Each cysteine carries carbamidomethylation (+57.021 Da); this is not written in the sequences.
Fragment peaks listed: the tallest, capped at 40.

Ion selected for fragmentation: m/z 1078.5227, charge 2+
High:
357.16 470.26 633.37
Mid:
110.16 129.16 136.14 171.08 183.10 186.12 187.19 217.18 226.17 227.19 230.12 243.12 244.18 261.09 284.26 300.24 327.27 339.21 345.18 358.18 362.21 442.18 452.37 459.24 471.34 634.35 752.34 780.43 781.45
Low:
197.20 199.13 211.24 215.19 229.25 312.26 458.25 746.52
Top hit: [+26.0157]-SGEGLYFIDKELSTLDTQN
How sure: 0.40
Measured neutral mass: 2155.031 Da
Annotated peaks:
136.14	Imm-Y
171.08	b2
243.12	y2-H2O
244.18	y2-NH3
261.09	y2
300.24	b3
339.21	b4-H2O
345.18	y3-NH3
357.16	b4
358.18	b4+i
362.21	y3
442.18	a5
459.24	y4-H2O
470.26	b5
471.34	b5+i
633.37	b6
634.35	b6+i
752.34	a7
780.43	b7
781.45	b7+i

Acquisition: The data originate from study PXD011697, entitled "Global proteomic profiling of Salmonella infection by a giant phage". The specimen is from Salmonella phage SPN3US. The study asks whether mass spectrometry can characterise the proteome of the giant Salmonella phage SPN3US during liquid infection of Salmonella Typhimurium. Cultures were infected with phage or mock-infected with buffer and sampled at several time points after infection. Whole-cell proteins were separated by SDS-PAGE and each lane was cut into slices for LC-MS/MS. Sample details: material: cells; medium: M9CA medium with glucose. Peptides were generated by digestion with trypsin. Instrument: Orbitrap Fusion Lumos. Low-resolution MS/MS; allow 0.5 m/z on fragment masses.